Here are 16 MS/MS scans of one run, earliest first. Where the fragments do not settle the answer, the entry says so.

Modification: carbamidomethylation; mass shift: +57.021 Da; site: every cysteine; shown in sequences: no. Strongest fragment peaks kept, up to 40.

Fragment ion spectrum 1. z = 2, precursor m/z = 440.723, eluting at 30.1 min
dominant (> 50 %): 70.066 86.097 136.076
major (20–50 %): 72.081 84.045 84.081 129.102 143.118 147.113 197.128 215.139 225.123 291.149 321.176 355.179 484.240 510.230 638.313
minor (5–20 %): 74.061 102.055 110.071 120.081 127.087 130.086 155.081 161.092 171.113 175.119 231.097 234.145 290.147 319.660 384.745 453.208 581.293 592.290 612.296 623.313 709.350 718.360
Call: ELGPYSSK
Estimated probability: 99%
Could also be: none
Calculated monoisotopic mass: 879.4338 Da
Backbone bonds with an ion: 6 of 7
Precursor neutral mass: 879.431 Da
Interpreted peaks:
| m/z | ion |
|---|---|
| 70.07 | imm P |
| 84.05 | imm E-H2O |
| 84.08 | imm K-NH3 |
| 86.10 | imm L/I |
| 102.06 | a1 |
| 127.09 | internal-GP-CO |
| 129.10 | y1-H2O |
| 130.09 | y1-NH3 |
| 136.08 | imm Y |
| 143.12 | internal-LG-CO |
| 147.11 | y1 |
| 155.08 | internal-GP |
| 171.11 | internal-LG |
| 215.14 | a2 |
| 225.12 | b2-H2O |
| 234.15 | y2 |
| 291.15 | y5(2+) |
| 319.66 | y6(2+) |
| 321.18 | y3 |
| 484.24 | y4 |
| 581.29 | y5 |
| 638.31 | y6 |

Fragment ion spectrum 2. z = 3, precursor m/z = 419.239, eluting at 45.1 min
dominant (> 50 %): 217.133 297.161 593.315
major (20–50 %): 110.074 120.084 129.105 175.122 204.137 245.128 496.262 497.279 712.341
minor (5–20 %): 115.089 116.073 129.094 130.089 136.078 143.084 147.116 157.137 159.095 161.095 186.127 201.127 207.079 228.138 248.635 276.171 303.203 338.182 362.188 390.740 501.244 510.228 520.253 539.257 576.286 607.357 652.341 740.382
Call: STSTVHNIIVGK
Estimated probability: 90%
Could also be: none
Calculated monoisotopic mass: 1254.6932 Da
Backbone bonds with an ion: 4 of 11
Precursor neutral mass: 1254.695 Da
Interpreted peaks:
| m/z | ion |
|---|---|
| 110.07 | imm H |
| 147.12 | y1 |
| 161.10 | a2 |
| 204.14 | y2 |
| 303.20 | y3 |
| 390.74 | y7(2+) |

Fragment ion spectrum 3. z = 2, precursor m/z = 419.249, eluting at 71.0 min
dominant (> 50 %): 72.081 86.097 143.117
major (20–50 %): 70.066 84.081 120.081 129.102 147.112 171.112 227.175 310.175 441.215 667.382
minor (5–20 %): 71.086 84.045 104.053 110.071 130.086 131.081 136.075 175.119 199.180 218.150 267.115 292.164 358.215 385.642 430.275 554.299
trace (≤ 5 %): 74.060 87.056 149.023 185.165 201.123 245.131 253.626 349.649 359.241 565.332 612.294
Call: AVLIMYK
Estimated probability: 99%
Could also be: none
Calculated monoisotopic mass: 836.4830 Da
Backbone bonds with an ion: 5 of 6
Precursor neutral mass: 836.483 Da
Interpreted peaks:
| m/z | ion |
|---|---|
| 72.08 | imm V |
| 84.08 | imm K-NH3 |
| 86.10 | imm L/I |
| 104.05 | imm M |
| 129.10 | y1-H2O |
| 130.09 | y1-NH3 |
| 136.08 | imm Y |
| 143.12 | a2 |
| 147.11 | y1 |
| 171.11 | b2 |
| 199.18 | internal-LI-CO |
| 227.18 | internal-LI |
| 245.13 | internal-IM |
| 292.16 | y2-H2O |
| 310.18 | y2 |
| 358.22 | internal-LIM |
| 441.22 | y3 |
| 554.30 | y4 |
| 667.38 | y5 |

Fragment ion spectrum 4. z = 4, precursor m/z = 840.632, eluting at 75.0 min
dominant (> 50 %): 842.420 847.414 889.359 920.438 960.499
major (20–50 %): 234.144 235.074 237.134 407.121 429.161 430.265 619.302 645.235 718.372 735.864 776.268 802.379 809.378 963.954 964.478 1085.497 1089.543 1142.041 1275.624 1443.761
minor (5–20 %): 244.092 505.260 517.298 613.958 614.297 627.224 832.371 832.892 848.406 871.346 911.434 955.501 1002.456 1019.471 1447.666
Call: TSPDTDSEMLIDQSPSDDKGHTEENLSPVSK
Estimated probability: 60%
Could also be: something unlisted (prob. 40%)
Precursor neutral mass: 3358.499 Da
Interpreted peaks:
| m/z | ion |
|---|---|
| 234.14 | y2 |
| 429.16 | internal-PDTD |
| 430.27 | y4 |
| 517.30 | y5 |
| 613.96 | y17(3+) |
| 614.30 | y17(3+) 13C |
| 645.24 | internal-PDTDSE |
| 911.43 | y17-H2O(2+) |
| 920.44 | y17(2+) |
| 963.95 | y18(2+) |
| 1019.47 | y19-NH3(2+) |
| 1085.50 | y20(2+) |
| 1142.04 | y21(2+) |
Likely co-fragmented peptide: M(ox)SGDWELEVNGTEAK, charge 2, m/z 841.38; its peaks: b2 235.07, b4 407.12, y5 505.26, y6 619.30, y7 718.37, y8 847.41, y9 960.50, y10 1089.54, y11 1275.62, y13 1447.67

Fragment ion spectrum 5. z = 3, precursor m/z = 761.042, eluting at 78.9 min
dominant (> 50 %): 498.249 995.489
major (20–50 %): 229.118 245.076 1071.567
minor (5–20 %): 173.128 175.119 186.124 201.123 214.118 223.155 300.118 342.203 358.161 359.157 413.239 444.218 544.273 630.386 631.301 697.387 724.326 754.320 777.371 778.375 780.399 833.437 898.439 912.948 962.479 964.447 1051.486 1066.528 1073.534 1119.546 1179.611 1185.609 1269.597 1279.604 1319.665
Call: EDLVCSAALHNPQESPATLTK
Estimated probability: 90%
Could also be: none
Calculated monoisotopic mass: 2280.1056 Da
Backbone bonds with an ion: 6 of 20
Precursor neutral mass: 2280.104 Da
Interpreted peaks:
| m/z | ion |
|---|---|
| 245.08 | b2 |
| 358.16 | b3 |
| 630.39 | y6 |
| 912.95 | y17(2+) |
| 962.48 | y18(2+) |
| 1071.57 | y10 |
| 1185.61 | y11 |
Likely co-fragmented peptide: VEILAPPNGSVPGDR, charge 2, m/z 760.91; its peaks: y1 175.12, b2 229.12, b3 342.20, y4 444.22, y9 898.44, y10 995.49, y11 1066.53, y12 1179.61

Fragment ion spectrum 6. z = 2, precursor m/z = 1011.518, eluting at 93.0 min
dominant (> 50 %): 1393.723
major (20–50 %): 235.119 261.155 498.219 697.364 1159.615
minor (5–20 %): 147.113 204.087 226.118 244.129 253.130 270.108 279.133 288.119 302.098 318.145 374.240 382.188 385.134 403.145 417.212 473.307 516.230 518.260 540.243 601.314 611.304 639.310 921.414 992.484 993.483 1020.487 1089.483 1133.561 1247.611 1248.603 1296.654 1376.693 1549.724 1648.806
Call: LDGETIPHFPANQEVLNK
Estimated probability: 90%
Could also be: none
Calculated monoisotopic mass: 2021.0218 Da
Backbone bonds with an ion: 7 of 17
Precursor neutral mass: 2021.021 Da
Interpreted peaks:
| m/z | ion |
|---|---|
| 147.11 | y1 |
| 235.12 | internal-PH |
| 244.13 | y2-NH3 |
| 261.16 | y2 |
| 270.11 | internal-GET-H2O |
| 288.12 | internal-GET |
| 302.10 | internal-DGE |
| 374.24 | y3 |
| 382.19 | internal-PHF |
| 403.15 | internal-DGET |
| 473.31 | y4 |
| 498.22 | b5-H2O |
| 516.23 | b5 |
| 540.24 | internal-PANQE |
| 611.30 | b6-H2O |
| 639.31 | internal-PANQEV |
| 697.36 | y12(2+) |
| 992.48 | b9-H2O |
| 993.48 | b9-H2O 13C |
| 1159.62 | y10 |
| 1376.69 | y12-NH3 |
| 1393.72 | y12 |
| 1549.72 | b14 |
| 1648.81 | b15 |

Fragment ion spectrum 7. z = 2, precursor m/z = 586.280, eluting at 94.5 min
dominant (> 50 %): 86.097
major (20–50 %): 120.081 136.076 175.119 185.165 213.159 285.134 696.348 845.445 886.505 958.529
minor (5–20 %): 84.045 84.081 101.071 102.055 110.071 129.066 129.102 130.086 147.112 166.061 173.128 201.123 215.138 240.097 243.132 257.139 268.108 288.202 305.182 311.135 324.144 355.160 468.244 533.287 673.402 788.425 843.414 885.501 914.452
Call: EQAFYNMLR
Estimated probability: 99%
Could also be: none
Calculated monoisotopic mass: 1170.5492 Da
Backbone bonds with an ion: 6 of 8
Precursor neutral mass: 1170.545 Da
Interpreted peaks:
| m/z | ion |
|---|---|
| 84.05 | imm E-H2O |
| 86.10 | imm L/I |
| 101.07 | imm Q |
| 102.06 | a1 |
| 120.08 | imm F |
| 136.08 | imm Y |
| 175.12 | y1 |
| 240.10 | b2-H2O |
| 288.20 | y2 |
| 311.14 | b3-H2O |
| 533.29 | y4 |
| 696.35 | y5 |
| 843.41 | y6 |
| 914.45 | y7 |
Likely co-fragmented peptide: LVLGDNSLAIR, charge 2, m/z 585.85; its peaks: b2 213.16, y6 673.40, y7 788.43, y8 845.45, y9 958.53

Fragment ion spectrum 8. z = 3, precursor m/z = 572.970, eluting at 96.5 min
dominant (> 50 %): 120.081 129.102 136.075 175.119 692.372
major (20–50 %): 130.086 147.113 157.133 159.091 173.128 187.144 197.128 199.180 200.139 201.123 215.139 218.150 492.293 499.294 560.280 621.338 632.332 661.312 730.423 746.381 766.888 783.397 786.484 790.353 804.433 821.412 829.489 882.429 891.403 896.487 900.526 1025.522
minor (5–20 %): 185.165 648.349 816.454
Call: IQSATVLLTEDVNDAK
Estimated probability: 90%
Could also be: none
Calculated monoisotopic mass: 1715.8941 Da
Backbone bonds with an ion: 5 of 15
Precursor neutral mass: 1715.888 Da
Interpreted peaks:
| m/z | ion |
|---|---|
| 129.10 | y1-H2O |
| 130.09 | y1-NH3 |
| 147.11 | y1 |
| 200.14 | y2-H2O |
| 201.12 | y2-NH3 |
| 218.15 | y2 |
| 661.31 | y6 |
| 790.35 | y7 |
| 891.40 | y8 |

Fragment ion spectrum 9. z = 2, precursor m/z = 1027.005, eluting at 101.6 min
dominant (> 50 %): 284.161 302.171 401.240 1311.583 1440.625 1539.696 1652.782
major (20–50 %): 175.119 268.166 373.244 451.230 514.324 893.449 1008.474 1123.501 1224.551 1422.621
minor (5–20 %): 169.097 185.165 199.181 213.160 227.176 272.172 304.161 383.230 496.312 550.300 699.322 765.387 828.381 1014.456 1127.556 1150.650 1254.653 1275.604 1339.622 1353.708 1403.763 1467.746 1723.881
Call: TSLVIVESTDDQSQVFER
Estimated probability: 99%
Could also be: none
Calculated monoisotopic mass: 2052.0011 Da
Backbone bonds with an ion: 14 of 17
Precursor neutral mass: 2051.995 Da
Interpreted peaks:
| m/z | ion |
|---|---|
| 175.12 | y1 |
| 185.17 | internal-LV-CO |
| 213.16 | internal-LV |
| 284.16 | b3-H2O |
| 302.17 | b3 |
| 304.16 | y2 |
| 373.24 | a4 |
| 383.23 | b4-H2O |
| 401.24 | b4 |
| 451.23 | y3 |
| 496.31 | b5-H2O |
| 514.32 | b5 |
| 550.30 | y4 |
| 765.39 | y6 |
| 893.45 | y7 |
| 1008.47 | y8 |
| 1123.50 | y9 |
| 1224.55 | y10 |
| 1311.58 | y11 |
| 1422.62 | y12-H2O |
| 1440.63 | y12 |
| 1539.70 | y13 |
| 1652.78 | y14 |

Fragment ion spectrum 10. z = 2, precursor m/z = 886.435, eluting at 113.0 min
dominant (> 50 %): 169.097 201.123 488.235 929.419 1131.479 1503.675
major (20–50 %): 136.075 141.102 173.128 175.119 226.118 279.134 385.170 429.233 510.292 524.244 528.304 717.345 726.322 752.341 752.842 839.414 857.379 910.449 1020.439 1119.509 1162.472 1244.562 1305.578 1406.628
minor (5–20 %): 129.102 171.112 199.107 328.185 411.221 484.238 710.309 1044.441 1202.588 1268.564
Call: SLLDVISDPDAGTPEDK
Estimated probability: 99%
Could also be: none
Calculated monoisotopic mass: 1770.8523 Da
Backbone bonds with an ion: 8 of 16
Precursor neutral mass: 1770.855 Da
Interpreted peaks:
| m/z | ion |
|---|---|
| 129.10 | y1-H2O |
| 173.13 | a2 |
| 201.12 | b2 |
| 328.19 | internal-LDV |
| 385.17 | internal-GTPE |
| 411.22 | b4-H2O |
| 429.23 | b4 |
| 488.24 | y4 |
| 510.29 | b5-H2O |
| 528.30 | b5 |
| 717.35 | y7 |
| 929.42 | y9 |
| 1044.44 | y10 |
| 1131.48 | y11 |
| 1244.56 | y12 |

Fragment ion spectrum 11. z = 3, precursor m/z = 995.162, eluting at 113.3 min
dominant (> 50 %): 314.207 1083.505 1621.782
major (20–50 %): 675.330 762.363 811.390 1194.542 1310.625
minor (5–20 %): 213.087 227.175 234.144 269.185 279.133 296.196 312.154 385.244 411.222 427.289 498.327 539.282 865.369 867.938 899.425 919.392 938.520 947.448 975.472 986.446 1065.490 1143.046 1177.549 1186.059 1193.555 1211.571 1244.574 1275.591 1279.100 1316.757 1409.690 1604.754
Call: SLLLADSNGYTNLPDVVQPSHSPTENSK
Estimated probability: 99%
Could also be: none
Calculated monoisotopic mass: 2982.4571 Da
Backbone bonds with an ion: 16 of 27
Precursor neutral mass: 2982.464 Da
Interpreted peaks:
| m/z | ion |
|---|---|
| 213.09 | internal-PD |
| 227.18 | internal-LL |
| 234.14 | y2 |
| 296.20 | b3-H2O |
| 312.15 | internal-PDV |
| 314.21 | b3 |
| 411.22 | internal-PDVV |
| 427.29 | b4 |
| 498.33 | b5 |
| 539.28 | internal-PDVVQ |
| 675.33 | y6 |
| 762.36 | y7 |
| 811.39 | y15(2+) |
| 867.94 | y16(2+) |
| 899.43 | y8 |
| 975.47 | y18(2+) |
| 986.45 | y9 |
| 1065.49 | y10-H2O |
| 1083.51 | y10 |
| 1177.55 | y22-NH3(2+) |
| 1186.06 | y22(2+) |
| 1193.56 | y11-H2O |
| 1194.54 | y11-NH3 |
| 1211.57 | y11 |
| 1279.10 | y24(2+) |
| 1310.63 | y12 |
| 1409.69 | y13 |
| 1604.75 | y15-NH3 |
| 1621.78 | y15 |

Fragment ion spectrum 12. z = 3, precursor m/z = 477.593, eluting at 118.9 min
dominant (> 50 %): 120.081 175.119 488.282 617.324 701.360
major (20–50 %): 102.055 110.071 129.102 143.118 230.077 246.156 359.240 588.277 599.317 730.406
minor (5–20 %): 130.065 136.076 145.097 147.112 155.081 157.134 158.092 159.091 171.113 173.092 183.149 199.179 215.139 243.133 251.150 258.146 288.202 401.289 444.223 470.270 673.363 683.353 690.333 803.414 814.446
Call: KEWSGLLEELAR
Estimated probability: 99%
Could also be: none
Calculated monoisotopic mass: 1429.7565 Da
Backbone bonds with an ion: 9 of 11
Precursor neutral mass: 1429.757 Da
Interpreted peaks:
| m/z | ion |
|---|---|
| 102.06 | imm E |
| 143.12 | internal-GL-CO |
| 158.09 | y1-NH3 |
| 159.09 | imm W |
| 171.11 | internal-GL |
| 175.12 | y1 |
| 215.14 | internal-LE-CO |
| 243.13 | internal-LE |
| 246.16 | y2 |
| 258.15 | b2 |
| 359.24 | y3 |
| 444.22 | b3 |
| 470.27 | y4-H2O |
| 488.28 | y4 |
| 588.28 | b5 |
| 599.32 | y5-H2O |
| 617.32 | y5 |
| 673.36 | a6 |
| 683.35 | b6-H2O |
| 701.36 | b6 |
| 730.41 | y6 |
| 814.45 | b7 |

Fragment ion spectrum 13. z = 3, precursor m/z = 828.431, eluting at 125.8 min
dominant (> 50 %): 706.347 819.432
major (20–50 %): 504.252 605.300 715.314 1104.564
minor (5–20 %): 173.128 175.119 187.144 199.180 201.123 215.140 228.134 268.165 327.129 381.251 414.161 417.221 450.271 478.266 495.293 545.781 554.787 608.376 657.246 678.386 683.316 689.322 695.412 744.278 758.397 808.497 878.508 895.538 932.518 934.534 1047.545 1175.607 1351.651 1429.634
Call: VTPGILNLSPDNSAGDLLTTSQNR
Estimated probability: 99%
Could also be: none
Calculated monoisotopic mass: 2482.2663 Da
Backbone bonds with an ion: 13 of 23
Precursor neutral mass: 2482.271 Da
Interpreted peaks:
| m/z | ion |
|---|---|
| 173.13 | a2 |
| 175.12 | y1 |
| 187.14 | internal-LT-CO |
| 201.12 | b2 |
| 215.14 | internal-LT |
| 228.13 | internal-LN |
| 268.17 | internal-PGI |
| 327.13 | internal-PDN |
| 381.25 | internal-PGIL |
| 414.16 | internal-SPDN |
| 417.22 | y3 |
| 450.27 | b5-H2O |
| 495.29 | internal-PGILN |
| 504.25 | y4 |
| 605.30 | y5 |
| 608.38 | internal-PGILNL |
| 678.39 | b7-NH3 |
| 689.32 | y6-NH3 |
| 695.41 | b7 |
| 706.35 | y6 |
| 808.50 | b8 |
| 819.43 | y7 |
| 878.51 | b9-NH3 |
| 932.52 | y8 |
| 1047.55 | y9 |
| 1104.56 | y10 |
| 1175.61 | y11 |

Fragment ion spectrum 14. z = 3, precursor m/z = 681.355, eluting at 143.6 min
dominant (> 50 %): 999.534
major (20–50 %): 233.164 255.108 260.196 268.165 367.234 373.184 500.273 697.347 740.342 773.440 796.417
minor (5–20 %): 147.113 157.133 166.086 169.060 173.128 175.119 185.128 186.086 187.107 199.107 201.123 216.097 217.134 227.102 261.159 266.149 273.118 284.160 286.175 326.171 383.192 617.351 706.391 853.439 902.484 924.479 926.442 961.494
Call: GQSLPSVMGSVPEGVLEDIK
Estimated probability: 90%
Could also be: none
Calculated monoisotopic mass: 2041.0402 Da
Backbone bonds with an ion: 8 of 19
Precursor neutral mass: 2041.043 Da
Interpreted peaks:
| m/z | ion |
|---|---|
| 147.11 | y1 |
| 169.06 | b2-NH3 |
| 186.09 | b2 |
| 255.11 | b3-H2O |
| 260.20 | y2 |
| 266.15 | internal-PSV-H2O |
| 273.12 | b3 |
| 284.16 | internal-PSV |
| 326.17 | internal-VPE |
| 383.19 | internal-VPEG |
| 500.27 | y9(2+) |
| 617.35 | y5 |
| 773.44 | y7 |
| 902.48 | y8 |
| 926.44 | b10-H2O |
| 999.53 | y9 |

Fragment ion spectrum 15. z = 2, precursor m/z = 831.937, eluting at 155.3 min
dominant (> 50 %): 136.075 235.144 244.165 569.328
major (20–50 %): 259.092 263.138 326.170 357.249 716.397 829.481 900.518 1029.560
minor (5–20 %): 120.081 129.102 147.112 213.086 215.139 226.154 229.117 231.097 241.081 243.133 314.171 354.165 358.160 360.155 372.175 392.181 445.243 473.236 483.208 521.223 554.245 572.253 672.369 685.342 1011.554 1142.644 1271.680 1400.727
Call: YVEELEALFPDLPK
Estimated probability: 99%
Could also be: none
Calculated monoisotopic mass: 1661.8552 Da
Backbone bonds with an ion: 11 of 13
Precursor neutral mass: 1661.859 Da
Interpreted peaks:
| m/z | ion |
|---|---|
| 120.08 | imm F |
| 129.10 | y1-H2O |
| 136.08 | imm Y |
| 147.11 | y1 |
| 213.09 | internal-PD |
| 215.14 | internal-EL-CO |
| 226.15 | y2-H2O |
| 229.12 | internal-VE |
| 231.10 | internal-EE-CO |
| 235.14 | a2 |
| 241.08 | internal-EE-H2O |
| 243.13 | internal-EL |
| 244.17 | y2 |
| 259.09 | internal-EE |
| 263.14 | b2 |
| 314.17 | internal-LEA |
| 326.17 | internal-PDL |
| 354.17 | internal-EEL-H2O |
| 357.25 | y3 |
| 358.16 | internal-VEE |
| 360.16 | internal-FPD |
| 372.18 | internal-EEL |
| 392.18 | b3 |
| 473.24 | internal-LFPD |
| 521.22 | b4 |
| 569.33 | y5 |
| 716.40 | y6 |
| 829.48 | y7 |
| 900.52 | y8 |
| 1011.55 | y9-H2O |
| 1029.56 | y9 |
| 1142.64 | y10 |
| 1271.68 | y11 |
| 1400.73 | y12 |

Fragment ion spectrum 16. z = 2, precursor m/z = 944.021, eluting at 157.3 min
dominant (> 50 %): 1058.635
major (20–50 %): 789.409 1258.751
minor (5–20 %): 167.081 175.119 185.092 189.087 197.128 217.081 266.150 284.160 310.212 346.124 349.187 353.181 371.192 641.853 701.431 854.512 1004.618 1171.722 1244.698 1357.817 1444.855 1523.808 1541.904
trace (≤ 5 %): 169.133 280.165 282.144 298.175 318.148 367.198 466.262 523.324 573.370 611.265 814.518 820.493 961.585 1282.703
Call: SEEPSVSLPFLQTALLR
Estimated probability: 90%
Could also be: none
Calculated monoisotopic mass: 1886.0149 Da
Backbone bonds with an ion: 12 of 16
Precursor neutral mass: 1886.027 Da
Interpreted peaks:
| m/z | ion |
|---|---|
| 167.08 | internal-PS-H2O |
| 175.12 | y1 |
| 185.09 | internal-PS |
| 189.09 | a2 |
| 217.08 | b2 |
| 266.15 | internal-PSV-H2O |
| 280.17 | internal-SLP-H2O |
| 284.16 | internal-PSV |
| 298.18 | internal-SLP |
| 346.12 | b3 |
| 371.19 | internal-PSVS |
| 573.37 | y5 |
| 611.27 | b6-H2O |
| 701.43 | y6 |
| 814.52 | y7 |
| 961.59 | y8 |
| 1058.64 | y9 |
| 1171.72 | y10 |
| 1258.75 | y11 |
| 1357.82 | y12 |
| 1444.86 | y13 |
| 1541.90 | y14 |

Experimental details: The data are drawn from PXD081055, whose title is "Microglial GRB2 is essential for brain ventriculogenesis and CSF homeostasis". Sample species: Mus musculus. The study asks how loss of the adaptor protein GRB2 in microglia affects brain development and cerebrospinal fluid homeostasis. Whole brains from control (Grb2 fl/fl) mice and hydrocephalic mice with microglia-specific Grb2 deletion (Cx3cr1-Cre Grb2 fl/fl) were compared by label-free proteomics. Sample details: material: whole brain; genotype: wild type (Grb2 fl/fl control). Digest: trypsin. Spectra were acquired by HCD fragmentation; the instrument was Q Exactive Plus.